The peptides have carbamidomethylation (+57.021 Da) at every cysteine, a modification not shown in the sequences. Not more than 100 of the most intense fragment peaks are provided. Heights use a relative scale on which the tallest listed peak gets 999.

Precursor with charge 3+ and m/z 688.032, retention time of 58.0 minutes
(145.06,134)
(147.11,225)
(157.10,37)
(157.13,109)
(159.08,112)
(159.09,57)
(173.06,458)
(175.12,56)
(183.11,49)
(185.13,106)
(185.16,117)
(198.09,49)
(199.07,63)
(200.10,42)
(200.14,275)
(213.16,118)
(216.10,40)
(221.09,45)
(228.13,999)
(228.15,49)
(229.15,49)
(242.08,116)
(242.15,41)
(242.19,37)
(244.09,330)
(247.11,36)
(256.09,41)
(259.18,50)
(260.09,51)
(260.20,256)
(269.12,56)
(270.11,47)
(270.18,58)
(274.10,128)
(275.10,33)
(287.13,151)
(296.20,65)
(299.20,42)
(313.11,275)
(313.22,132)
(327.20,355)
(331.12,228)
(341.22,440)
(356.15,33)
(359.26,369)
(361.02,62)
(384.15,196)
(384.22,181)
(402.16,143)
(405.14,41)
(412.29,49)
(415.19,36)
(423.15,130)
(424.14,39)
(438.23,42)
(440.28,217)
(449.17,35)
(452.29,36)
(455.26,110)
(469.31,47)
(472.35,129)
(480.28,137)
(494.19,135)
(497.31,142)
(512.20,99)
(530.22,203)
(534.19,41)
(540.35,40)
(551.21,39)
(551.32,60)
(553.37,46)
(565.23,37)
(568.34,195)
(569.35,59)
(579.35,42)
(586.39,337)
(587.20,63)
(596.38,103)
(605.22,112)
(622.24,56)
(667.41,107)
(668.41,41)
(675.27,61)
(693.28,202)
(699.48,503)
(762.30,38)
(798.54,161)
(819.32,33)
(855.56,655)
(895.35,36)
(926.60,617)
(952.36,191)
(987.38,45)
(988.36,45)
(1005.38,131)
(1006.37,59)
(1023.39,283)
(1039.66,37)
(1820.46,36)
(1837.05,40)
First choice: DGASAQYGSDAIAGVINIVLK (secure, 99%)
Molecular formula: C90H148N24O31
Calculated monoisotopic mass: 2061.0742 Da
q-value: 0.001
From protein: TonB-dependent receptor (EA660_07935, A0A4Q8LDV3)
Protein positions: 159-179
Matched peaks: {"145.06": "a2", "147.11": "y1", "157.10": "int GV", "157.13": "int AI-CO", "159.08": "int AS", "173.06": "b2", "185.13": "int AI", "185.16": "int VI-CO", "200.10": "int AQ", "200.14": "int IN-CO", "213.16": "int VI", "216.10": "a3", "221.09": "int YG", "228.13": "int IN", "242.08": "int GSD-H2O", "242.15": "int IAG", "242.19": "y2-H2O", "244.09": "b3", "256.09": "int SDA-H2O", "260.09": "int GSD", "260.20": "y2", "269.12": "int SAQ-H2O", "270.18": "int GVI", "274.10": "int SDA", "287.13": "int SAQ", "313.11": "b4-H2O", "327.20": "int VIN", "331.12": "b4", "341.22": "int INI", "359.26": "y3", "384.15": "b5-H2O", "384.22": "int GVIN", "402.16": "b5", "423.15": "int YGSD", "440.28": "int VINI", "472.35": "y4", "512.20": "b6-H2O", "530.22": "b6", "586.39": "y5", "675.27": "b7-H2O", "693.28": "b7", "699.48": "y6", "798.54": "y7", "819.32": "b9-H2O", "855.56": "y8", "926.60": "y9", "952.36": "b10", "1005.38": "b11-H2O", "1006.37": "b11-NH3", "1023.39": "b11"}

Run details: Sample conditions: organism: bioreactor microbial community (Methylocystis, Pseudoxanthomonas, Meiothermus); treatment: methane with selenate as electron acceptor. The enzyme used for digestion was trypsin. Tandem mass spectra were obtained on Q Exactive Plus by means of HCD fragmentation.